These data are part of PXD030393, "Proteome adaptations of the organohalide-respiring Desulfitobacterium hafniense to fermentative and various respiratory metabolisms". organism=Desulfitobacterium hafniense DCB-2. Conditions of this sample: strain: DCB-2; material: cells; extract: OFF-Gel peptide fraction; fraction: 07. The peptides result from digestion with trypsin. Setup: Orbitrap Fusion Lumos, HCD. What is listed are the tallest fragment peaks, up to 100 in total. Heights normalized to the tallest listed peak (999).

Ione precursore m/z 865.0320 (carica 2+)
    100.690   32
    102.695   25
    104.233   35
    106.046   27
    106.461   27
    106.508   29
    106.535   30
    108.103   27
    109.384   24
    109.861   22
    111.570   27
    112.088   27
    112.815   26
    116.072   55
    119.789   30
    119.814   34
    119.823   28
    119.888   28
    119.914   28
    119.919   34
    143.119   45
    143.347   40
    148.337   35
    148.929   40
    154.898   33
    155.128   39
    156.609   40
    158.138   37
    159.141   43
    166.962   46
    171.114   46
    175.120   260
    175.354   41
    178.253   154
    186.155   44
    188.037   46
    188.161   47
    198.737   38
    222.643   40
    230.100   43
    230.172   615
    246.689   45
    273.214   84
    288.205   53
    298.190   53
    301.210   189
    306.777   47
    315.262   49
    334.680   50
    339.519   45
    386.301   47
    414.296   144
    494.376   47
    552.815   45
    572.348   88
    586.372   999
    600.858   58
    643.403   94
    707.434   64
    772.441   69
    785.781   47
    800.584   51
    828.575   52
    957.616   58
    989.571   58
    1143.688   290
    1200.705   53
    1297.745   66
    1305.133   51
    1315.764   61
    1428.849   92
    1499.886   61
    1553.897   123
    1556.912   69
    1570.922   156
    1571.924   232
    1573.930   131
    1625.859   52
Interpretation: [TMT6plex]-ALGK[TMT6plex]EADGLQLR
Confidence: high, 99%
PTMs: a TMT 6/10/11-plex tag on the N-terminus and a TMT 6/10/11-plex tag on K4; Monoisotopic mass: 1728.0300 Da; Mass error: +11.3 ppm; Protein's organism: Desulfitobacterium hafniense
Assigned peaks:
175.120 y1
288.205 y2
586.372 y5
772.441 y7
1315.764 y10
1428.849 y11
301.210 b1
414.296 b2
828.575 b4
957.616 b5
1143.688 b7
572.348 b7 2+
1200.705 b8
600.858 b8 2+
1297.745 y10-H2O
273.214 a1
386.301 a2
800.584 a4
143.119 internal LG-CO
171.114 internal LG
112.088 Imm-R-NH3
230.172 tag ion